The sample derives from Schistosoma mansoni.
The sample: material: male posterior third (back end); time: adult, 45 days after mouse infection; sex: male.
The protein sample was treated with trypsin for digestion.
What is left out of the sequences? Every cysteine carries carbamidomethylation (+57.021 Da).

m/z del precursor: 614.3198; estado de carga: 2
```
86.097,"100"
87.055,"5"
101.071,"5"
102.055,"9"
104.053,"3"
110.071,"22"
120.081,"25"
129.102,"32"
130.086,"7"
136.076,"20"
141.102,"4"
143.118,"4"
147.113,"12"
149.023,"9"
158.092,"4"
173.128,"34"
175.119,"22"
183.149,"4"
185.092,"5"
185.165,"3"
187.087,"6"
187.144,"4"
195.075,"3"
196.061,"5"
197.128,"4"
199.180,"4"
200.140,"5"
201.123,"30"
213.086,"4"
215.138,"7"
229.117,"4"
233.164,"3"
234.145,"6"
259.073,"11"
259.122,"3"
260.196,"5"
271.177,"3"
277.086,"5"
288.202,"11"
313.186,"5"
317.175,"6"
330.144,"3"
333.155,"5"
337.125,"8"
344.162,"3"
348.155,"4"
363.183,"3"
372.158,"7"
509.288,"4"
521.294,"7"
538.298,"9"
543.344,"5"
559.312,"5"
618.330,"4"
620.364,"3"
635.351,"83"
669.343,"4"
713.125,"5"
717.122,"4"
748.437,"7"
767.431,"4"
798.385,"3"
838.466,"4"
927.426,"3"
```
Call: EM(ox)LAFVSSISK (almost certain)
Modified residues: oxidation on M2
Elemental formula: C54H90N12O18S
Calculated monoisotopic mass: 1226.6217 Da
Backbone bonds with an ion: 7 of 10
Protein: Aspartate--tRNA ligase, cytoplasmic (G4VJ11)
Taxon: Schistosoma mansoni
Observed mass: 1226.625 Da
Residues whose order the peaks leave open: E1-M2, S7-I9
Peaks accounted for: 147.113 [y1] | 234.145 [y2] | 521.294 [y5] | 620.364 [y6] | 767.431 [y7] | 838.466 [y8] | 277.086 [b2] | 129.102 [y1-H2O] | 130.086 [y1-NH3] | 213.086 [b2-CH4SO] | 259.073 [b2-H2O] | 372.158 [b3-H2O] | 102.055 [a1] | 86.097 [immonium L/I] | 104.053 [immonium M] | 120.081 [immonium F]